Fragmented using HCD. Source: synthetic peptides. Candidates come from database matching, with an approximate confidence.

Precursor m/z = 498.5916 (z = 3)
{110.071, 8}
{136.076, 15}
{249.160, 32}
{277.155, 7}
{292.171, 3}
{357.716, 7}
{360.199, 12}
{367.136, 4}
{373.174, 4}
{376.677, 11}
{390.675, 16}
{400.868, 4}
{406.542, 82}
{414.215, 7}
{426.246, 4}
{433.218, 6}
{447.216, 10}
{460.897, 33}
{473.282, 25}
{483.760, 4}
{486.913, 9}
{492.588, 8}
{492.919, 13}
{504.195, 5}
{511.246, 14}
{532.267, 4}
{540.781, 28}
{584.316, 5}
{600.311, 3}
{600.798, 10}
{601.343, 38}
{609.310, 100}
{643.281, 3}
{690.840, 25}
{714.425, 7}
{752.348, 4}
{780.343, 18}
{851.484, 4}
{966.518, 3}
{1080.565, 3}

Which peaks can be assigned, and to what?
immonium H (110.071) | immonium Y (136.076) | a2 (249.160) | b2 (277.155) | y6^2+ (357.716) | y3 (360.199) | int. HND (367.136) | b6^2+ (390.675) | y10^3+ (406.542) | b3 (414.215) | y7^2+ (426.246) | b7^2+ (447.216) | y11^3+ (460.897) | y4 (473.282) | y8^2+ (483.760) | parent-H2O^3+ (492.588) | parent-NH3^3+ (492.919) | int. HNDH (504.195) | b8^2+ (511.246) | y9-NH3^2+ (532.267) | y9^2+ (540.781) | y5-NH3 (584.316) | y10-H2O^2+ (600.311) | y10-NH3^2+ (600.798) | y5 (601.343) | y10^2+ (609.310) | b5 (643.281) | y11^2+ (690.840) | y6 (714.425) | a6 (752.348) | b6 (780.343) | y7 (851.484) | y8 (966.518)

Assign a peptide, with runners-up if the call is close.
1) LYHNDHIQIANR, confident